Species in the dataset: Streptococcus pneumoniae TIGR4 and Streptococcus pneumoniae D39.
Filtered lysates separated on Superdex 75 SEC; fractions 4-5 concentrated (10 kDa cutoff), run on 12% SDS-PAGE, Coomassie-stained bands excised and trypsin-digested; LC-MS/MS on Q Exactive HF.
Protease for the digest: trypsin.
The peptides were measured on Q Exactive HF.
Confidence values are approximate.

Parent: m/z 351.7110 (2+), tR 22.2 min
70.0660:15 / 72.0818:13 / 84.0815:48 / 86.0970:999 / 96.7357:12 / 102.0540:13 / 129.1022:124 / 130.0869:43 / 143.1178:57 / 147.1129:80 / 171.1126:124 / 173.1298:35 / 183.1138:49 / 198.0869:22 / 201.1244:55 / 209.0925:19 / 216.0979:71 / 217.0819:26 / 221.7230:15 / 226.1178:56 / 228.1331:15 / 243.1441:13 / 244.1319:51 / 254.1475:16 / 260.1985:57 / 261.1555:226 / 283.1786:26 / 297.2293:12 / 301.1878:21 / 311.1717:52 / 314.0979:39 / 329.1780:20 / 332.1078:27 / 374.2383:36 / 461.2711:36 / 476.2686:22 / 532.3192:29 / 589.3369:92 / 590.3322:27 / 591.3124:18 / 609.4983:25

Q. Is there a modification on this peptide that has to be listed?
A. None.

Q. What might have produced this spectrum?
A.
* LGASINK [99%]

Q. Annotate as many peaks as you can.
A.
84.0815: imm K-NH3
86.0970: imm L/I
129.1022: y1-H2O
130.0869: y1-NH3
143.1178: a2
147.1129: y1
171.1126: b2
173.1298: internal SI-CO
183.1138: internal SI-H2O
198.0869: internal GAS-H2O
201.1244: internal SI
216.0979: internal GAS
228.1331: internal IN
243.1441: y2-H2O
244.1319: y2-NH3
261.1555: y2
301.1878: a4
311.1717: b4-H2O
329.1780: b4
374.2383: y3
461.2711: y4
589.3369: y6

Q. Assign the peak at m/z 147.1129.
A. Assignment for m/z 147.1129: y1, i.e. the last residue (K), charge 1+.

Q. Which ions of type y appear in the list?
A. y1, y2, y3, y4 and y6.

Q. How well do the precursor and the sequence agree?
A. Error +0.4 ppm vs. calculated m/z 351.7109.